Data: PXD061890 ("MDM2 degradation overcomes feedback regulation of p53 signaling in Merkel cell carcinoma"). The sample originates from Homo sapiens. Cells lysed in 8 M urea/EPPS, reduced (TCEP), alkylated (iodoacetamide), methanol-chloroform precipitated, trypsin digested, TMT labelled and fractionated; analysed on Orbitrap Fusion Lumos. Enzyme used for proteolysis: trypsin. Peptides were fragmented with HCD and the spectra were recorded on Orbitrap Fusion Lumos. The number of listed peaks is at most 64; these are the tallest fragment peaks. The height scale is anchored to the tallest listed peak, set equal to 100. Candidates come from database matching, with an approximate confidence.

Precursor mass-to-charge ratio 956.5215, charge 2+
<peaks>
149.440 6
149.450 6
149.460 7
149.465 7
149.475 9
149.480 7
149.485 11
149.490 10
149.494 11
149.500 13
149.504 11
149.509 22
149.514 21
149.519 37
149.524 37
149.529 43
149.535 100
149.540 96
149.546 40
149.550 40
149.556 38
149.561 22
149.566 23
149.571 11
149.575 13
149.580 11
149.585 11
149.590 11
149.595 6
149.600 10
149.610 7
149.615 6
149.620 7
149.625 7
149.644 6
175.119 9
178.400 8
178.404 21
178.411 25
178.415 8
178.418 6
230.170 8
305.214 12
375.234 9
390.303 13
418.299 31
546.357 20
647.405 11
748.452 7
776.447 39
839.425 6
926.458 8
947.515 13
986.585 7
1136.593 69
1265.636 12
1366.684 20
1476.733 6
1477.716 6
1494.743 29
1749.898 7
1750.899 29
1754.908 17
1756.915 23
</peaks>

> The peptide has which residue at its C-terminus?
Residue: arginine (R).

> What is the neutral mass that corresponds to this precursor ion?
M = (m/z − 1.00728) × 2 = 1911.028 Da.

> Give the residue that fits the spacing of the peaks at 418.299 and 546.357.
With a residue mass of 128.059, glutamine (Q) matches the gap of 128.058.

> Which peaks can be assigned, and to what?
y1 +R at 175.119, y3 +IS at 375.234, y7 at 839.425, y8 +S at 926.458, y10 +PL at 1136.593, y11 +E at 1265.636, y12 +T at 1366.684, y13 +Q at 1494.743, b1 +(tmtpro)-L at 418.299, b2 +Q at 546.357, b3 +T at 647.405, b4 +E at 776.447, b6 +PL at 986.585, y13-H2O at 1476.733, y13-NH3 at 1477.716, a1 at 390.303, a4 at 748.452, precursor-H2O^2 at 947.515, cleaved tag at 305.214

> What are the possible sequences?
(tmtpro)-LQTEPLSTSFEISR 0.99